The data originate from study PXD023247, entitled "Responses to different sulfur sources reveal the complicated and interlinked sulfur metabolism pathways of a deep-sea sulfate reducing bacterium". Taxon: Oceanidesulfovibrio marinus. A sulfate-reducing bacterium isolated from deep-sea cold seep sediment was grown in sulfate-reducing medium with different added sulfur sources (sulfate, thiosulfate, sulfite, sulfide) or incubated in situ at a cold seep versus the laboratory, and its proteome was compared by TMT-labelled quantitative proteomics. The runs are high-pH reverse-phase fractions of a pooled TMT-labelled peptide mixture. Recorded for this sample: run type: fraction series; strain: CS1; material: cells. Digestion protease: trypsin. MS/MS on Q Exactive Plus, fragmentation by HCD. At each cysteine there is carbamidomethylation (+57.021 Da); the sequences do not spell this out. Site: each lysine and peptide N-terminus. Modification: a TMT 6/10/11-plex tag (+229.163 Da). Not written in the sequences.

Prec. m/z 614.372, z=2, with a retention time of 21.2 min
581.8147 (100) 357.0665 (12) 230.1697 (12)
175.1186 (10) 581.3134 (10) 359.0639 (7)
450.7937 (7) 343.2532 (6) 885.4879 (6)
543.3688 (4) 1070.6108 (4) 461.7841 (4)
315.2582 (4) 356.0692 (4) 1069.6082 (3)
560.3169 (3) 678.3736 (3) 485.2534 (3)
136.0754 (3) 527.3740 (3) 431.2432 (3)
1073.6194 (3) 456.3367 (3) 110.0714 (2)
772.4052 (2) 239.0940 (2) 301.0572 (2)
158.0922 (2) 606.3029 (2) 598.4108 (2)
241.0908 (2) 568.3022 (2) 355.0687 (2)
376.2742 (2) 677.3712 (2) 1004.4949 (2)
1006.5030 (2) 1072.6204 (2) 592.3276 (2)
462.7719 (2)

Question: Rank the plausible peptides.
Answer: ILAAQQQAR [almost certain]

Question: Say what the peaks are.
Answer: y1-NH3 = 158.0922 | y1 = 175.1186 | cleaved tag = 230.1697 | a1 = 315.2582 | b1 = 343.2532 | b2 = 456.3367 | b3 = 527.3740 | b4 = 598.4108 | y7 = 772.4052 | y8 = 885.4879

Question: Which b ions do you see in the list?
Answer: b1, b2, b3 and b4.

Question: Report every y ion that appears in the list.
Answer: y1, y7 and y8.

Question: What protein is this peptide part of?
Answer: Nuclease (E8L03_08135, A0ABX6NE68), residues 144 to 152; the same sequence is also encoded elsewhere (other genes: 1).